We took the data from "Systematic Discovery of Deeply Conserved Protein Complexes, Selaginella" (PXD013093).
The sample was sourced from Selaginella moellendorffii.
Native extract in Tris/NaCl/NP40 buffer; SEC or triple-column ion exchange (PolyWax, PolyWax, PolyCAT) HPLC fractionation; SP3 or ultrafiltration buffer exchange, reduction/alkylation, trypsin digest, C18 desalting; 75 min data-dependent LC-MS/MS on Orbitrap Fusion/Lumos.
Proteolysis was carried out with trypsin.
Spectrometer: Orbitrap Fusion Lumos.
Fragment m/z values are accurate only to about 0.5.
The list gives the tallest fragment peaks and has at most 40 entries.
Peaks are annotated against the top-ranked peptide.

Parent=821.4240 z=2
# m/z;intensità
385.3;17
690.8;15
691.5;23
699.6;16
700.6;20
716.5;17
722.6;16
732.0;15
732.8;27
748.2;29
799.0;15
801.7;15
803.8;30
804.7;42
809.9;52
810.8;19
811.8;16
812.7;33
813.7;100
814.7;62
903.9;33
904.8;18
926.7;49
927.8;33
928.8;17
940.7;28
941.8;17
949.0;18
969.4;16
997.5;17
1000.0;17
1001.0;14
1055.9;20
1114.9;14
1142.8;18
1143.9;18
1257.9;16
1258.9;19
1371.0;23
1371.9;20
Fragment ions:
m/z 385.3: y3
m/z 813.7: y6
m/z 926.7: y7
m/z 1055.9: y8
m/z 1142.8: y9
m/z 1257.9: b10
m/z 1371.0: b11
m/z 699.6: y5-NH3 or b6-NH3
m/z 716.5: b6 or y5
m/z 812.7: precursor-H2O^2
m/z 814.7: y6 13C
m/z 927.8: y7 13C
m/z 1371.9: b11 13C
Top candidate: GWQQSELPW(diox)LLPR
Reliability: fairly high, 85%
Formula: C76H112N20O21
Monoisotopic mass: 1640.8311 Da
Mass error: +1.4 ppm
Cleavages seen: 6 of 12
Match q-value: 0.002
Measured neutral mass: 1640.833 Da
Order not fixed by the main ion series: G1-Q4, P8-L10, P12-R13